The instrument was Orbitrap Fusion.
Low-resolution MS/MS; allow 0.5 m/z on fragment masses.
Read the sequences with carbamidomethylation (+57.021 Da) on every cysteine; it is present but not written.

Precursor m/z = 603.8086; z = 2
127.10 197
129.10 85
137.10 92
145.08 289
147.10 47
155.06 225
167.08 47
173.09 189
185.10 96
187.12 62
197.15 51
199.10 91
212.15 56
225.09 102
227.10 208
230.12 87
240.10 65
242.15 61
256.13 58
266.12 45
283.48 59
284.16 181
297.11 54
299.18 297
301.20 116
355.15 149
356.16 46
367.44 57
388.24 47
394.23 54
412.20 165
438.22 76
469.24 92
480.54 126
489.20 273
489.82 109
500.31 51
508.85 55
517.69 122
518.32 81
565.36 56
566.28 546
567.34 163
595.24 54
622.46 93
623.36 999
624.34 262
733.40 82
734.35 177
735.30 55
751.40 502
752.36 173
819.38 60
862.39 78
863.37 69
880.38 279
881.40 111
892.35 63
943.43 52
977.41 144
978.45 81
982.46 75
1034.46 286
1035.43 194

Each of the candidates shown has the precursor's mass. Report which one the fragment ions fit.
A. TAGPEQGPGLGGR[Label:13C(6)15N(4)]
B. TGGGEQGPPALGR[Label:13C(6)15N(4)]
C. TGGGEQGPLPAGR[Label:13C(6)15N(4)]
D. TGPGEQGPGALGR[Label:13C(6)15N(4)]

Option A.

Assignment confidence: very strong, 99%
Peak assignments: 145.08 a2, 155.06 b2-H2O, 167.08 y1-H2O, 173.09 b2, 185.10 y1, 212.15 b3-H2O, 225.09 y2-NH3, 230.12 b3, 242.15 y2, 299.18 y3, 394.23 y4-H2O, 412.20 y4, 438.22 b5-H2O, 469.24 y5, 489.20 y10²⁺, 517.69 y11²⁺, 566.28 y6, 567.34 y6 13C, 623.36 y7, 624.34 y7 13C, 733.40 y8-H2O, 734.35 y8-NH3, 735.30 y8-NH3 13C, 751.40 y8, 752.36 y8 13C, 862.39 y9-H2O, 880.38 y9, 881.40 y9 13C, 977.41 y10, 978.45 y10 13C, 1034.46 y11, 1035.43 y11 13C